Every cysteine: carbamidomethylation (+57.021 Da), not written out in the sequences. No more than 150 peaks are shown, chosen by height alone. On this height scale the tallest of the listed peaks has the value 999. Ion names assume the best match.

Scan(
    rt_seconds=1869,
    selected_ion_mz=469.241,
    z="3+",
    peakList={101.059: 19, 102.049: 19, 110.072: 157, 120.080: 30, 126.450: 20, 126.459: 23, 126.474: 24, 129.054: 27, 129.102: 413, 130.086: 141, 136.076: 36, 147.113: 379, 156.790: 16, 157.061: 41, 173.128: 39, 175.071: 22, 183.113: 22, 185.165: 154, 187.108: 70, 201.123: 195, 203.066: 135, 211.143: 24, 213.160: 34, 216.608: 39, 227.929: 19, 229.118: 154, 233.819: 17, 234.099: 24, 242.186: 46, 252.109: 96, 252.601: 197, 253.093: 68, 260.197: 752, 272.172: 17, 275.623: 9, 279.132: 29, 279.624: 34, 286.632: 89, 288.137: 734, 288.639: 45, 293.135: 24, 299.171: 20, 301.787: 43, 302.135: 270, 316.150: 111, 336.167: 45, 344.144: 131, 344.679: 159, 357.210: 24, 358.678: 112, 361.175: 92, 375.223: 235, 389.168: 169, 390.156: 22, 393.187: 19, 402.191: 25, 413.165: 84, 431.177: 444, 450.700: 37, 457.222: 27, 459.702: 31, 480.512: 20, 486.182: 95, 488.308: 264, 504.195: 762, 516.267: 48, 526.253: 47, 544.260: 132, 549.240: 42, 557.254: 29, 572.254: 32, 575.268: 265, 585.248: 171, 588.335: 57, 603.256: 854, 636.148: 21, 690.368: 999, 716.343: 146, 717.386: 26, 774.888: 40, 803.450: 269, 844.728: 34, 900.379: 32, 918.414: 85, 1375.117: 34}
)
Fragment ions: 147.113 y(1) +K, 260.197 y(2) +L, 375.223 y(3) +D, 488.308 y(4) +I, 690.368 y(6) +SD, 803.450 y(7) +L, 252.109 b(3) +GGH, 389.168 b(4) +H, 504.195 b(5) +D, 252.601 b(5)^2+, 302.135 b(6)^2+ +V, 716.343 b(7) +L, 358.678 b(7)^2+, 402.191 b(8)^2+ +S, 918.414 b(9) +D, 459.702 b(9)^2+, 129.102 y(1)-18, 130.086 y(1)-17, 242.186 y(2)-18, 357.210 y(3)-18, 234.099 b(3)-18, 486.182 b(5)-18, 585.248 b(6)-18, 393.187 b(8)-18^2+, 450.700 b(9)-18^2+, 361.175 a(4), 173.128 internal LS-28, 175.071 internal SD-28, 183.113 internal LS-18, 185.165 internal VL-28, 201.123 internal LS, 203.066 internal SD, 213.160 internal VL, 229.118 internal DI, 253.093 internal HD, 316.150 internal LSD, 344.144 internal DID, 431.177 internal SDID, 110.072 imm. H
Candidate sequences: {"GGHHDVLSDIDLK": "99%"}
Molecular formula: C60H96N18O21
Theoretical neutral mass: 1404.6997 Da
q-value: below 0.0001
Protein's organism: Sordaria macrospora
Observed mass: 1404.701 Da

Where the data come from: The sample comes from Sordaria macrospora. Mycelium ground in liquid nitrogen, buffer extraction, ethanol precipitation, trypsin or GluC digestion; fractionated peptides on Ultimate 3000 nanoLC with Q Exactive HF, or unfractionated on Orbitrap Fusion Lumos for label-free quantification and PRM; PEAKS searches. Experimental condition: strain: R19027 (wild type); genotype: wild type; genome: PRJNA391581; material: mycelium; time: 7 days; medium: BMM liquid medium; method: trypsin digestion, pH 8. Protease for the digest: trypsin.